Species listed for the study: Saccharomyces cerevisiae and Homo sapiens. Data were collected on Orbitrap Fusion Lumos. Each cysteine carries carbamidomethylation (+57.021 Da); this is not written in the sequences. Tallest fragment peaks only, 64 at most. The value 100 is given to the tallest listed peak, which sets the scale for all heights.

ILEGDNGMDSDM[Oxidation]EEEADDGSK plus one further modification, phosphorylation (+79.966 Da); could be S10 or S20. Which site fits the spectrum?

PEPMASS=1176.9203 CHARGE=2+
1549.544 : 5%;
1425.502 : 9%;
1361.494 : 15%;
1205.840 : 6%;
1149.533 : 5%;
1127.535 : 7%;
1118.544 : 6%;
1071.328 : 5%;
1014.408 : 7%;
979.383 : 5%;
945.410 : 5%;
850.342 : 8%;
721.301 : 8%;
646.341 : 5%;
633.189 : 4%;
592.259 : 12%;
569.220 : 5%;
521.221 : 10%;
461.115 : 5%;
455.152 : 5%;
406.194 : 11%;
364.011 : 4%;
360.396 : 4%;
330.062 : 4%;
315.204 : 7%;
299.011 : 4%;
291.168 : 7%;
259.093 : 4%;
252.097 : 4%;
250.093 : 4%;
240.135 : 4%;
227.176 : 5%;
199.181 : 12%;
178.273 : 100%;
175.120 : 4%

So it is S10: ILEGDNGMDS[Phospho]DM[Oxidation]EEEADDGSK. Judged by y4 at 406.194, y5 at 521.221 and y6 at 592.259, the fit is to S10 and not to S20.

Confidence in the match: 90%
Runners-up: ILEGDNGM[Oxidation]DS[Phospho]DMEEEADDGSK (5%)
Marked peaks under the best match: a2 at 199.181; b2 at 227.176; y3 at 291.168; y4 at 406.194; y5 at 521.221; y6 at 592.259; y7 at 721.301; y8 at 850.342; b9 at 945.410; y9 at 979.383; b10-98 at 1014.408; y13-98 at 1425.502